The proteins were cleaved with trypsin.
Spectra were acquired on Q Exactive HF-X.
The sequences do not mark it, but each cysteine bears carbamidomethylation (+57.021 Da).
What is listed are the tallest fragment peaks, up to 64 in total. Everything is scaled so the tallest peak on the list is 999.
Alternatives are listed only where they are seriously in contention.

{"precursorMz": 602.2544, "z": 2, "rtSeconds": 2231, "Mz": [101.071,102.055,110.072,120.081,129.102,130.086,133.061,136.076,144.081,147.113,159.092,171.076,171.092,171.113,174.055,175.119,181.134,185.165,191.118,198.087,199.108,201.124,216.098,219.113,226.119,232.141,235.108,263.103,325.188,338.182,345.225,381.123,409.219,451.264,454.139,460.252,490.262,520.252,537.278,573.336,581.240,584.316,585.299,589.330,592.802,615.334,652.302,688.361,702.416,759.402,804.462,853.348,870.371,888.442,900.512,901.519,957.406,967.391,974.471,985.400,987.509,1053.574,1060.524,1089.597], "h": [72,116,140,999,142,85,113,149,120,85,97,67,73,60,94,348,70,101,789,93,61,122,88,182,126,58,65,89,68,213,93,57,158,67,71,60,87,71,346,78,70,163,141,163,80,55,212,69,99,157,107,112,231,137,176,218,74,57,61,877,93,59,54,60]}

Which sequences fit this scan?
* AFDW[+31.9898]DQAYR (prob. 0.90)

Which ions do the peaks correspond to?
120.081 immonium F | 985.400 y7 | 191.118 a2 | 175.119 y1 | 537.278 y4 | 870.371 y6 | 338.182 y2 | 652.302 y5 | 219.113 b2 | 409.219 y3 | 136.076 immonium Y | 853.348 y6-NH3 | 159.092 immonium W | 263.103 internal FD | 101.071 immonium Q | 520.252 y4-NH3 | 235.108 internal AY | 967.391 y7-H2O

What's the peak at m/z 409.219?
The peak at m/z 409.219 is y3: the last 3 residues (AYR), charge 1+.

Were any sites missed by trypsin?
No site was missed.

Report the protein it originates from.
Immunogenic protein MPT64 (mpt64, P9WIN9, Mycobacterium tuberculosis), residues 131 to 139.